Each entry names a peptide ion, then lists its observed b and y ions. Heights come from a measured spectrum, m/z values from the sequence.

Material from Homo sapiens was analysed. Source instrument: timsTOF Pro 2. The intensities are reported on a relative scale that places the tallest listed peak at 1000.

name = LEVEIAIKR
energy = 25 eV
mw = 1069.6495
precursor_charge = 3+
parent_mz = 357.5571
"M/Z","Relative","assignment"
"243.13","209","b(2)"
"303.21","439","y(2)"
"342.20","157","b(3)"
"416.30","512","y(3)"
"448.78","26","b(8)^2+"
"471.24","180","b(4)"
"479.29","259","y(8)^2+"
"487.34","992","y(4)"
"600.42","1000","y(5)"
"729.46","927","y(6)"
"828.53","141","y(7)"

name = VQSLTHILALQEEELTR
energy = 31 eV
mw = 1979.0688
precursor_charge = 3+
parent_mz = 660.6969
"M/Z","Relative","assignment"
"276.17","92","y(2)"
"315.17","392","b(3)"
"333.68","396","b(6)^2+"
"389.25","252","y(3)"
"428.25","300","b(4)"
"452.72","456","y(7)^2+"
"482.28","252","b(9)^2+"
"518.29","432","y(4)"
"538.83","328","b(10)^2+"
"601.32","228","y(10)^2+"
"602.86","380","b(11)^2+"
"647.34","488","y(5)"
"666.36","332","b(6)"
"667.38","216","b(12)^2+"
"776.38","300","y(6)"
"779.44","268","b(7)"
"876.98","1000","y(15)^2+"
"892.53","496","b(8)"
"904.44","72","y(7)"
"941.01","168","y(16)^2+"
"963.56","200","b(9)"
"1017.52","120","y(8)"
"1076.65","196","b(10)"
"1088.56","244","y(9)"
"1201.64","240","y(10)"
"1204.70","100","b(11)"

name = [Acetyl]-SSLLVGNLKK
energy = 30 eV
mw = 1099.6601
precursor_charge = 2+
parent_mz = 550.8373
"M/Z","Relative","assignment"
"217.08","293","b(2)"
"330.17","181","b(3)"
"443.25","225","b(4)"
"542.32","184","b(5)"
"599.34","158","b(6)"
"658.42","1000","y(6)"
"771.51","629","y(7)"
"884.59","257","y(8)"
"954.56","57","b(9)"

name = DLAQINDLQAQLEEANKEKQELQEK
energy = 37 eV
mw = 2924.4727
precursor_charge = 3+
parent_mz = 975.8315
"M/Z","Relative","assignment"
"300.16","428","b(3)"
"404.21","194","y(3)"
"428.21","697","b(4)"
"517.30","160","y(4)"
"541.30","667","b(5)"
"655.34","259","b(6)"
"672.86","146","y(11)^2+"
"737.38","231","y(12)^2+"
"770.37","133","b(7)"
"774.40","156","y(6)"
"801.90","177","y(13)^2+"
"858.44","208","y(14)^2+"
"883.45","184","b(8)"
"902.49","31","y(7)"
"922.47","303","y(15)^2+"
"957.99","221","y(16)^2+"
"1011.51","170","b(9)"
"1022.02","197","y(17)^2+"
"1078.56","646","y(18)^2+"
"1082.55","31","b(10)"
"1136.08","296","y(19)^2+"
"1140.58","187","b(20)^2+"
"1193.10","1000","y(20)^2+"
"1205.10","126","b(21)^2+"
"1210.61","133","b(11)"
"1249.64","459","y(21)^2+"
"1313.67","493","y(22)^2+"
"1344.71","146","y(11)"
"1349.19","160","y(23)^2+"

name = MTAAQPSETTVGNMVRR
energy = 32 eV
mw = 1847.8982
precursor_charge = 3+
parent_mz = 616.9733
"M/Z","Relative","assignment"
"233.10","115","b(2)"
"304.13","80","b(3)"
"331.22","83","y(2)"
"366.70","145","y(6)^2+"
"375.17","78","b(4)"
"416.23","138","y(7)^2+"
"503.23","42","b(5)"
"517.28","261","y(9)^2+"
"625.32","168","y(11)^2+"
"673.85","1000","y(12)^2+"
"675.37","63","y(5)"
"732.39","22","y(6)"
"737.88","184","y(13)^2+"
"773.39","282","y(14)^2+"
"808.91","479","y(15)^2+"
"831.46","96","y(7)"
"859.44","279","y(16)^2+"
"917.40","17","b(9)"
"932.51","63","y(8)"
"1033.56","121","y(9)"
"1162.60","91","y(10)"
"1174.54","120","b(12)"
"1249.63","40","y(11)"
"1346.68","66","y(12)"

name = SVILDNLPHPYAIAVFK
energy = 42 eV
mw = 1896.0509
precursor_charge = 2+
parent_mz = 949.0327
"M/Z","Relative","assignment"
"294.18","201","y(2)"
"300.19","194","b(3)"
"393.25","230","y(3)"
"413.28","183","b(4)"
"464.29","252","y(4)"
"528.30","255","b(5)"
"577.37","223","y(5)"
"642.35","795","b(6)"
"648.41","299","y(6)"
"755.43","1000","b(7)"
"852.48","147","b(8)"
"908.52","723","y(8)"
"989.54","86","b(9)"
"1045.58","273","y(9)"
"1086.59","115","b(10)"
"1142.64","32","y(10)"
"1255.72","83","y(11)"
"1369.76","79","y(12)"
"1484.79","313","y(13)"
"1597.87","86","y(14)"

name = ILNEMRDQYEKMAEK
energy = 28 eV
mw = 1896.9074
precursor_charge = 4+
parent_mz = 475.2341
"M/Z","Relative","assignment"
"276.16","261","y(2)"
"347.19","733","y(3)"
"478.23","311","y(4)"
"571.26","739","y(9)^2+"
"606.33","367","y(5)"
"649.31","400","y(10)^2+"
"714.83","1000","y(11)^2+"
"735.37","561","y(6)"
"776.37","50","b(12)^2+"
"779.36","444","y(12)^2+"
"836.38","378","y(13)^2+"
"1026.49","222","y(8)"

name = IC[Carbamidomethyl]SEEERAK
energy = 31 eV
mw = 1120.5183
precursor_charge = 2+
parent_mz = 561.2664
"M/Z","Relative","assignment"
"274.12","259","b(2)"
"490.20","226","b(4)"
"503.29","245","y(4)"
"632.34","255","y(5)"
"761.38","197","y(6)"
"848.41","1000","y(7)"
"975.42","161","b(8)"
"1008.44","354","y(8)"

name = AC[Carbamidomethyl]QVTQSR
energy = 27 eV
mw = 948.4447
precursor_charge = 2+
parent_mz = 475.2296
"M/Z","Relative","assignment"
"360.13","515","b(3)"
"491.26","1000","y(4)"
"590.33","697","y(5)"
"718.38","667","y(6)"
"878.41","808","y(7)"